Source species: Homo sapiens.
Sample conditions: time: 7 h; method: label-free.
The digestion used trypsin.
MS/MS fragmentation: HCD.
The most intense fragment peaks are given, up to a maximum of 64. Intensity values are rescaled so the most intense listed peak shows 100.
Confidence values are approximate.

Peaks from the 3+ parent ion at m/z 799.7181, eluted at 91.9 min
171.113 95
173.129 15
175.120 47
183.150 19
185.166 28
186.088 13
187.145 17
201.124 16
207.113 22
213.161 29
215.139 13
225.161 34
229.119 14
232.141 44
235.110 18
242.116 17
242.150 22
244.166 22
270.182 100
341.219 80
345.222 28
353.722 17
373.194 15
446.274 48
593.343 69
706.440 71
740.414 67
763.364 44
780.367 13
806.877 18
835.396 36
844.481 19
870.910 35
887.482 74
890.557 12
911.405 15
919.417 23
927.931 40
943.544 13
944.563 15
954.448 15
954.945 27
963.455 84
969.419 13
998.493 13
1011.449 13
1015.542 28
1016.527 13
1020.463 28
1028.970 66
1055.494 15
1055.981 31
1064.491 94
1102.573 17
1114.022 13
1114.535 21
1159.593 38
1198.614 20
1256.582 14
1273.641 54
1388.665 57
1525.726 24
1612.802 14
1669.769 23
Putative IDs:
  GLVAMANAGSHDNGSQFFFTLGR (confidence 99%)
Modified residues: none; Formula: C105H157N31O32S; Share of listed intensity explained: 76%; Precursor neutral mass: 2396.132 Da; Residues the ladder does not order: G1-L2
Ions assigned: 171.113 b2+ | 175.120 y1+ | 185.166 int. LV-CO | 186.088 int. AN | 187.145 int. TL-CO | 213.161 int. LV | 215.139 int. TL | 232.141 y2+ | 270.182 b3+ | 341.219 b4+ | 345.222 y3+ | 373.194 int. VAMA | 446.274 y4+ | 593.343 y5+ | 740.414 y6+ | 763.364 y13++ | 806.877 y14++ | 835.396 y15++ | 870.910 y16++ | 887.482 y7+ | 919.417 y17-NH3++ | 927.931 y17++ | 954.448 y18-H2O++ | 954.945 y18-NH3++ | 963.455 y18++ | 1015.542 y8+ | 1020.463 y19-NH3++ | 1028.970 y19++ | 1055.494 y20-H2O++ | 1055.981 y20-NH3++ | 1064.491 y20++ | 1102.573 y9+ | 1114.022 y21++ | 1159.593 y10+ | 1273.641 y11+ | 1388.665 y12+ | 1525.726 y13+ | 1669.769 y15+